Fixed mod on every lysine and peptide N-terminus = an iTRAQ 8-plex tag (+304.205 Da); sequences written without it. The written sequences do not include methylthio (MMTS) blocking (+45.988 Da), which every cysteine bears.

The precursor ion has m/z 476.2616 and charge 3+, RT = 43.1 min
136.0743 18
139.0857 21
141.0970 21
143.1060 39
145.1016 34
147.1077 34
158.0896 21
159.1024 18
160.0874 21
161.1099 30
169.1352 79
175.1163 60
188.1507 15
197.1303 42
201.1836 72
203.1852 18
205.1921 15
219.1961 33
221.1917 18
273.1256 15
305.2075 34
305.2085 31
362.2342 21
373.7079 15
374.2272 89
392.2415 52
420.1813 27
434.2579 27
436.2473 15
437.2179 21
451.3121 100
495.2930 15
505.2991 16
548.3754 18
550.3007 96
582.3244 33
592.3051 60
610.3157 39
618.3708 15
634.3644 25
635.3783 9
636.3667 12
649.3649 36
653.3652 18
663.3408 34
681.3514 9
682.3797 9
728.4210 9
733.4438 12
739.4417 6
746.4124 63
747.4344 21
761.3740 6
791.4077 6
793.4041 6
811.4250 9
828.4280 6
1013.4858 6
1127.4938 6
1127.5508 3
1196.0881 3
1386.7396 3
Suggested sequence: SMSAPVIFDR, probability 0.99
Mass error: +2.6 ppm
Organism: Homo sapiens
Identified fragments: y1 (175.12); y3 (437.22); y4 (550.30); y5 (649.36); y6 (746.41); y6++ (373.71); b1 (392.24); b3 (610.32); b4 (681.35); y1-NH3 (158.09); y3-NH3 (420.18); y6-H2O (728.42); b3-H2O (592.31); b4-H2O (663.34); a2 (495.29); a3 (582.32)

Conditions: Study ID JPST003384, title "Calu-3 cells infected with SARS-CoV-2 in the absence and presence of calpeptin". The sample was obtained from Homo sapiens. Cell lysate proteins digested and fractionated (apparently cation exchange, CEX fractions); 85 min LC gradient on a TripleTOF 5600. Sample conditions: strain: Calu-3; material: cells. Enzyme: trypsin. Which instrument? TripleTOF 5600.